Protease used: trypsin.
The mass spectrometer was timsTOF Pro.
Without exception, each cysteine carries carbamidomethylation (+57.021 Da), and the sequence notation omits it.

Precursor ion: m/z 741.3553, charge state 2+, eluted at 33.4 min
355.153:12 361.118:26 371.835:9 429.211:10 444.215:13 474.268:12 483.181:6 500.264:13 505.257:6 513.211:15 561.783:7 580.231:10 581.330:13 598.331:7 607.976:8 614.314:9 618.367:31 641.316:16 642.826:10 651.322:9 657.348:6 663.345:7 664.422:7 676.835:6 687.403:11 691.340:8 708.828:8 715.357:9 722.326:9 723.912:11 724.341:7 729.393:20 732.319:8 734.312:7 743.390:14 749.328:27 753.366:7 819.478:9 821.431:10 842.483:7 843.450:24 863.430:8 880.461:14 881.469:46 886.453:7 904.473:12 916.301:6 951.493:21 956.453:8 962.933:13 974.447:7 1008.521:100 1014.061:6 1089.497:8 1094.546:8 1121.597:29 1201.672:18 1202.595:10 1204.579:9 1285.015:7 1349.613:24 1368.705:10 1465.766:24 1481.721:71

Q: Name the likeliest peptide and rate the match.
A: EACLGAFDKPINF (confidence 99%)

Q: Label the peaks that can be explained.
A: 618.367 y5, 880.461 y7, 951.493 y8, 1008.521 y9, 1121.597 y10, 641.316 y11++, 676.835 y12++, 361.118 b3, 749.328 b7, 1089.497 b10, 1202.595 b11, 863.430 y7-NH3, 513.211 b5-H2O, 974.447 b9-H2O

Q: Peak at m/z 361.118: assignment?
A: The peak at m/z 361.118 comes from b3, that is, the first 3 residues (EAC), charge 1+.

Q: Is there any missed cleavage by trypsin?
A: Missed sites: 0.

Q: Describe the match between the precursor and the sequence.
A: From the calculated m/z, 741.3583, an error of -4.0 ppm follows.